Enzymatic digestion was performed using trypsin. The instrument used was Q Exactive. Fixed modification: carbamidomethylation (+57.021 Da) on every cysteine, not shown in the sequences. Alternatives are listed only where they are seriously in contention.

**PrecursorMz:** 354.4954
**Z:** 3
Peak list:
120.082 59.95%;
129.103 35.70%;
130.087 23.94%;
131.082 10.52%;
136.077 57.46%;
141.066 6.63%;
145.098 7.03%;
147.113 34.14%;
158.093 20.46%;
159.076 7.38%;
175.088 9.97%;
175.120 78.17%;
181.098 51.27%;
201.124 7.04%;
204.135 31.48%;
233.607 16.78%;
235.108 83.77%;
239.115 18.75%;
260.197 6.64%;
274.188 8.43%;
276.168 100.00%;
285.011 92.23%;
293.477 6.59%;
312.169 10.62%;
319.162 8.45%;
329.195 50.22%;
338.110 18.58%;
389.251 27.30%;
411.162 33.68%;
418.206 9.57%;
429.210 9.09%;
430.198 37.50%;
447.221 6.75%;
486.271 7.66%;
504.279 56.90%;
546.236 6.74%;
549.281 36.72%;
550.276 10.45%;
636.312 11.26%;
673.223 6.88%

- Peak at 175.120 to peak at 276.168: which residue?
  With a residue mass of 101.048, threonine (T) matches the gap of 101.048.

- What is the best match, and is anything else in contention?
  {"THDGM[Oxidation]DLTR": "confident"}

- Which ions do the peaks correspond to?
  [(175.12, "y1"), (276.17, "y2"), (389.25, "y3"), (504.28, "y4"), (239.12, "b2"), (411.16, "b4"), (673.22, "b6"), (158.09, "y1-NH3"), (486.27, "y4-H2O")]